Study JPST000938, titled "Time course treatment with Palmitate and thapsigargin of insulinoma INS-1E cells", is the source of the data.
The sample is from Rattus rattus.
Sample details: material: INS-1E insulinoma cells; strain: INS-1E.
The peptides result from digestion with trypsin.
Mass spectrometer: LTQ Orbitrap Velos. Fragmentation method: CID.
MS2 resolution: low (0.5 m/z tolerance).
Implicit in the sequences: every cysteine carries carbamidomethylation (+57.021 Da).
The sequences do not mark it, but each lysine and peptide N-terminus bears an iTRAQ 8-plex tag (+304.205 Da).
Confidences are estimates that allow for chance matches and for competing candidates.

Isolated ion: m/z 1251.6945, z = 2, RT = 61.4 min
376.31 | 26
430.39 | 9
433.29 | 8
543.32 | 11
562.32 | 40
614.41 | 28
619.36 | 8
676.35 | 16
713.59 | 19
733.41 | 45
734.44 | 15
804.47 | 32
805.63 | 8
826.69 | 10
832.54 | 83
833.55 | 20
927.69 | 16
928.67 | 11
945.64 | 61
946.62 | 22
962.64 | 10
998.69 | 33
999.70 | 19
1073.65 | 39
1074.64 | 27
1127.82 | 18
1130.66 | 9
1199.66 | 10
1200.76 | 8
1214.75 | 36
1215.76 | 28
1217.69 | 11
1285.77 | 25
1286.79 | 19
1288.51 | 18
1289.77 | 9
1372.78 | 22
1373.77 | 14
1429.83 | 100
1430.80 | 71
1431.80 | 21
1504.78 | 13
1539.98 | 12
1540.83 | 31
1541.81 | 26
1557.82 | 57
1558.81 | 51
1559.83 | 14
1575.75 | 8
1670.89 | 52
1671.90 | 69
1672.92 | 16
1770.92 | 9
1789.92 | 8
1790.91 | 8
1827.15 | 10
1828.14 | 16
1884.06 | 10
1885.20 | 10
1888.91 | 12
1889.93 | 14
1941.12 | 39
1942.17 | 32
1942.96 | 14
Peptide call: AGEGGGVIQGSASEATLVALLAAR - 0.99
Modifications: only the fixed ones
Molecular formula: C100[13C]7H184N31[15N]O36
Precursor mass error: -0.5 ppm
Matched peaks: y4 430.39 | y5 543.32 | y6 614.41 | y7 713.59 | y8 826.69 | y9 927.69 | y10 998.69 | y11 1127.82 | y12 1214.75 | y13 1285.77 | y14 1372.78 | y15 1429.83 | y16 1557.82 | y17 1670.89 | y19 1827.15 | y20 1884.06 | y21 1941.12 | b1 376.31 | b2 433.29 | b3 562.32 | b4 619.36 | b5 676.35 | b6 733.41 | b7 832.54 | b8 945.64 | b9 1073.65 | b10 1130.66 | b11 1217.69 | b14 1504.78 | b15 1575.75 | b17 1789.92 | b18 1888.91 | y16-H2O 1539.98 | y16-NH3 1540.83 | b11-H2O 1199.66 | a7 804.47 | b6+i 734.44 | b7+i 833.55 | y9+i 928.67 | b8+i 946.62 | y10+i 999.70 | b9+i 1074.64 | b11-H2O+i 1200.76 | y12+i 1215.76 | y13+i 1286.79 | y14+i 1373.77 | y15+i 1430.80 | y16-NH3+i 1541.81 | y16+i 1558.81 | b17+i 1790.91 | y20+i 1885.20 | b18+i 1889.93 | y21+i 1942.17